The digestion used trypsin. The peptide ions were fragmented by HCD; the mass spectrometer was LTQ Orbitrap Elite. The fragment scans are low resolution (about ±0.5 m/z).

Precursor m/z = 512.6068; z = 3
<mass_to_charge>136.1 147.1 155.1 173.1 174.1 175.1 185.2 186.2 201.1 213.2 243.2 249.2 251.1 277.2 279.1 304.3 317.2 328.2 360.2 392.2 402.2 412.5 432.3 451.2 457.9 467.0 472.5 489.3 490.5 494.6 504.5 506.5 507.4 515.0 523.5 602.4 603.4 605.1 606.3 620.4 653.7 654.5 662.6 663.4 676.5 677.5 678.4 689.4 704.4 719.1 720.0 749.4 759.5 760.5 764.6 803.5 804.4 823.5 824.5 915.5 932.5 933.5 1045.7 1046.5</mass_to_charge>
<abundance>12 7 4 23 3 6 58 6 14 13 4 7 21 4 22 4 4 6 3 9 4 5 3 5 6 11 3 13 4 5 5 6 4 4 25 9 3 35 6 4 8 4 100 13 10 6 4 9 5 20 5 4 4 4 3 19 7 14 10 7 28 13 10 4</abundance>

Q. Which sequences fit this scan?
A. VIDYIENSIGKER (99%)

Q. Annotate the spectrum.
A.
175.1 y1
304.3 y2
432.3 y3
489.3 y4
602.4 y5
689.4 y6
803.5 y7
402.2 y7++
932.5 y8
467.0 y8++
1045.7 y9
523.5 y9++
605.1 y10++
662.6 y11++
719.1 y12++
213.2 b2
328.2 b3
915.5 y8-NH3
185.2 a2
136.1 imm. Y
490.5 y4 iso1
603.4 y5 iso1
804.4 y7 iso1
933.5 y8 iso1
1046.5 y9 iso1

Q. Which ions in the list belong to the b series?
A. b2 and b3.

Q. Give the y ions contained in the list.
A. y1, y2, y3, y4, y5, y6, y7, y8, y9, y10, y11 and y12.

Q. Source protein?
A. Xylose isomerase domain protein TIM barrel (Ccel_1925, B8I3D0, Ruminiclostridium cellulolyticum), residues 198 to 210.

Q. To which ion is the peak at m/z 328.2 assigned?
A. The ion at m/z 328.2 is b3, corresponding to the first 3 residues (VID), charge 1+.